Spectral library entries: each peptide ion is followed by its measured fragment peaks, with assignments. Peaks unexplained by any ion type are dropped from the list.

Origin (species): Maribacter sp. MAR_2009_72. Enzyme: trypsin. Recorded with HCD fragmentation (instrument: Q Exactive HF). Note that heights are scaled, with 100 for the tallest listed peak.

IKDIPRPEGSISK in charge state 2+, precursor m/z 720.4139
129.102 100 y1-H2O
130.086 14 y1-NH3
147.113 24 y1
216.134 11 y2-H2O
234.144 53 y2
242.185 17 b2
339.204 5 b3-H2O
347.229 4 y3
357.212 40 b3
442.299 8 a4
470.298 10 b4
485.771 4 y9 2+
491.281 11 y5
533.311 4 y10-H2O 2+
542.310 35 y10 2+
547.304 9 b10 2+
590.821 4 y11-H2O 2+
599.821 14 y11 2+
603.849 6 b11 2+
647.358 9 b12 2+
654.873 4 y12-H2O 2+
663.870 33 y12 2+
699.374 3 y7-H2O
711.407 24 p-H2O 2+
717.372 9 y7
723.454 6 b6
949.542 10 b8
952.521 7 y9-H2O
970.529 72 y9
1006.571 4 b9
1065.612 4 y10-H2O
1075.599 6 b10-H2O
1083.613 26 y10
1093.610 9 b10
1178.684 20 a11
1180.631 7 y11-H2O
1198.639 48 y11
1206.683 33 b11
1275.713 6 b12-H2O
1293.713 9 b12
P(correct): 99%

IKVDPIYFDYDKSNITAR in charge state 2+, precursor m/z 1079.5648
175.119 9 y1
183.149 10 internal PI-CO
211.144 4 internal PI
242.186 22 b2
246.156 5 y2
341.258 10 b3
343.199 11 internal KVD
347.202 10 y3
374.207 7 internal PIY
456.281 48 b4
553.337 4 b5
574.329 11 y5
661.364 12 y6
666.417 14 b6
746.855 13 y12 2+
789.456 35 y7
829.488 9 b7
851.923 100 y14 2+
909.435 26 y15 2+
958.974 21 y16 2+
976.545 11 b8
1023.019 7 y17 2+
1023.522 10 y17 2+ 13C
1067.544 30 y9
1071.049 10 p-NH3 2+
1091.574 9 b9
1182.571 30 y10
1329.642 48 y11
1369.658 9 b11
1492.706 49 y12
1605.802 11 y13
1684.844 8 y14-H2O
1702.842 93 y14
1916.954 10 y16
P(correct): 99%

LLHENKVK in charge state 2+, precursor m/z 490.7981
72.081 19 immonium V
84.081 17 immonium K-NH3
86.097 43 immonium L/I
87.056 26 immonium N
110.071 26 immonium H
129.102 48 y1-H2O
130.086 14 y1-NH3
147.113 32 y1
199.181 33 a2
227.175 7 b2
246.181 10 y2
267.109 7 internal HE
364.233 12 b3
368.710 19 y6-H2O 2+
377.714 100 y6 2+
434.256 18 y7 2+
475.261 5 b4-H2O
488.324 8 y4
617.365 26 y5
754.422 22 y6
P(correct): 99%

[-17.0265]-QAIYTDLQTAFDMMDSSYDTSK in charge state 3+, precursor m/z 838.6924
173.092 16 internal TA
185.128 15 internal AI
230.113 14 internal QT
234.145 17 y2
242.149 14 internal LQ
247.108 16 internal YT-H2O
263.103 21 internal FD
265.119 17 internal YT
268.166 33 a3
296.159 16 b3
335.192 23 y3
362.134 14 internal YTD-H2O
380.145 23 internal YTD
431.230 13 a4
450.221 25 y4
458.222 14 internal TDLQ
459.222 25 b4
542.262 17 b5-H2O
560.271 21 b5
613.280 24 y5
657.286 22 b6-H2O
675.299 29 b6
700.310 31 y6
787.344 64 y7
902.371 100 y8
999.476 23 b9-H2O
1017.496 14 b9
1033.410 60 y9
1070.525 20 b10-H2O
1164.443 32 y10
1279.475 38 y11
1426.549 34 y12
1497.590 19 y13
1598.629 17 y14
P(correct): 99%

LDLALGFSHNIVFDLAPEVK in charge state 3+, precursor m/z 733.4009
157.134 13 internal LA-CO
185.129 13 internal LA
201.124 23 a2
225.099 8 internal SH
227.103 21 internal PE
229.119 52 b2
246.181 28 y2
300.156 30 internal DLA
326.171 22 internal PEV
342.202 40 b3
376.187 9 internal FDL
413.240 31 b4
472.277 100 y4
534.777 8 b10 2+
543.315 25 y5
691.378 9 y12 2+
771.423 31 y7
836.939 30 y15 2+
893.481 22 y16 2+
918.494 62 y8
929.005 20 y17 2+
985.542 13 y18 2+
1017.565 36 y9
1068.555 26 b10
1181.639 20 b11
1244.694 18 y11
P(correct): 99%

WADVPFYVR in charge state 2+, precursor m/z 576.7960
120.081 8 immonium F
136.076 10 immonium Y
159.092 57 immonium W
175.119 13 y1
217.136 3 internal PF-CO
230.129 24 a2
235.143 2 internal YV-CO
245.129 5 internal PF
258.124 16 b2
263.140 2 internal YV
274.188 2 y2
341.191 7 y5 2+
373.151 34 b3
408.192 5 internal PFY
420.224 2 y3-NH3
437.252 4 y3
567.293 2 y4-NH3
584.322 5 y4
664.343 6 y5-NH3
681.371 100 y5
780.440 29 y6
895.467 39 y7
966.506 20 y8
P(correct): 99%